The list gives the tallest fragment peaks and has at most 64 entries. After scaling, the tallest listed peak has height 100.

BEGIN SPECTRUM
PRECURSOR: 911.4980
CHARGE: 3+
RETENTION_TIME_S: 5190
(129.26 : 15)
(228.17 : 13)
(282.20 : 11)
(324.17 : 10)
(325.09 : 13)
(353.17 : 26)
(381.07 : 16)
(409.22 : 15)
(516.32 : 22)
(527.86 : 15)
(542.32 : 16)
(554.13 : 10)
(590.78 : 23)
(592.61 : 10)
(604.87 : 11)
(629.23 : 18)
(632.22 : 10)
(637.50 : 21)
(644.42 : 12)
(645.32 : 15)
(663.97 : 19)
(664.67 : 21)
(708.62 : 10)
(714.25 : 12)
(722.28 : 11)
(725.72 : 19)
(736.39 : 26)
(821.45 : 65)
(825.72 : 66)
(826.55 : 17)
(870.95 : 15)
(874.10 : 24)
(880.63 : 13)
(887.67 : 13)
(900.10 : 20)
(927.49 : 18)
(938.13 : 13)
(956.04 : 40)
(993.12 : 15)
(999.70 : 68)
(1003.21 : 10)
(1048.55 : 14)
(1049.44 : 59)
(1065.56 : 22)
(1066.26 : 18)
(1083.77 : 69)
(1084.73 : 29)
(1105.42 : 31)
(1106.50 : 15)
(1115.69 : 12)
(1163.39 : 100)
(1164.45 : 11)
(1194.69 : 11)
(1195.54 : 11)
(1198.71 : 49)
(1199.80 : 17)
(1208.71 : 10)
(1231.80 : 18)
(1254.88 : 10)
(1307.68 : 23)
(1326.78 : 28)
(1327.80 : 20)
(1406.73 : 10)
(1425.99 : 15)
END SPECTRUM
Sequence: LSAHDLVSGISGAVVKDPVQDAIVWR (prob. 0.99)
Chemical formula: C122H198N34O37 | Monoisotopic mass: 2731.4657 Da | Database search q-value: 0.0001 | Order not fixed by the main ion series: L1-A3, S8-G9, S11-A13, P18-V19, Q20-D21, A22-R26
Assigned peaks: [(644.42, "y5"), (887.67, "y7"), (1083.77, "y9"), (542.32, "y9++"), (1198.71, "y10"), (1326.78, "y11"), (663.97, "y11++"), (1425.99, "y12"), (870.95, "y16++"), (927.49, "y17++"), (1048.55, "y20++"), (1105.42, "y21++"), (821.45, "y23+++"), (409.22, "b4"), (736.39, "b7"), (880.63, "b9"), (1208.71, "b13"), (604.87, "b13++"), (1307.68, "b14"), (1406.73, "b15"), (825.72, "b17++"), (1065.56, "y9-H2O"), (637.50, "b6 or y18+++"), (874.10, "b18++ or y25+++"), (1084.73, "y9 iso1"), (1199.80, "y10 iso1"), (1327.80, "y11 iso1")]

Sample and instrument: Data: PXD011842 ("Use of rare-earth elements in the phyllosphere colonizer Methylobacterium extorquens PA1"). Organism of origin: Methylorubrum extorquens PA1. The sample: strain: PA1; material: bacterial cells. Digestion: trypsin. Which instrument and fragmentation? Orbitrap Fusion and HCD. Fragment tolerance: 0.5 m/z.